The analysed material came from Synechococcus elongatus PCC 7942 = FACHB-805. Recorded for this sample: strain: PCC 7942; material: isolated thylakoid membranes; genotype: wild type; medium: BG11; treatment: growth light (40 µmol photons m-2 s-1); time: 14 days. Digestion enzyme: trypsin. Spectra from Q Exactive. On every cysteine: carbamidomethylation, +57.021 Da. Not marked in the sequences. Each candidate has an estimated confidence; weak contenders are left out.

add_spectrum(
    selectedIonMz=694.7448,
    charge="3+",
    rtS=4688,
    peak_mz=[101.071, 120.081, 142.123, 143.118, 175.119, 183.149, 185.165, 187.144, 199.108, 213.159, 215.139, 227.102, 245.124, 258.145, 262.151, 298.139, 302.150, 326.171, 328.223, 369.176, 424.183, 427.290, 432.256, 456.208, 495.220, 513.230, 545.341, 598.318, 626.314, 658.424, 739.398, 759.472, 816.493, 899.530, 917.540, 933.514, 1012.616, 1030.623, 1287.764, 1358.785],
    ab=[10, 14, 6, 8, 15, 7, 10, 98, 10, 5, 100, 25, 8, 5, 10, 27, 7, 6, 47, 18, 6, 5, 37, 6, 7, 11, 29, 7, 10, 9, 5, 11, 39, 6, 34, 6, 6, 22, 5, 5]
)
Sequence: TIIVPEAASGILTGTILGISR, 99%
Modifications: none
Calculated monoisotopic mass: 2081.2096 Da
Bonds covered: 13 of 20
Protein match: Phosphate transport system permease protein PstA (Synpcc7942_2442, Q31KE7)
Protein positions: 204-224
Taxon: Synechococcus elongatus
Ion assignments:
* 215.139 = b2
* 187.144 = a2
* 328.223 = b3
* 816.493 = y8
* 432.256 = y4
* 917.540 = y9
* 545.341 = y5
* 298.139 = PEA internal
* 227.102 = PE internal
* 1030.623 = y10
* 369.176 = PEAA internal
* 175.119 = y1
* 759.472 = y7
* 513.230 = PEAASG internal
* 199.108 = PE-28 internal
* 185.165 = IV-28 internal
* 262.151 = y2
* 658.424 = y6
* 245.124 = y2-17
* 1012.616 = y10-18
* 326.171 = VPE internal
* 899.530 = y9-18
* 456.208 = PEAAS internal
* 427.290 = b4
* 1287.764 = y13
* 258.145 = SGI internal
* 213.159 = IV internal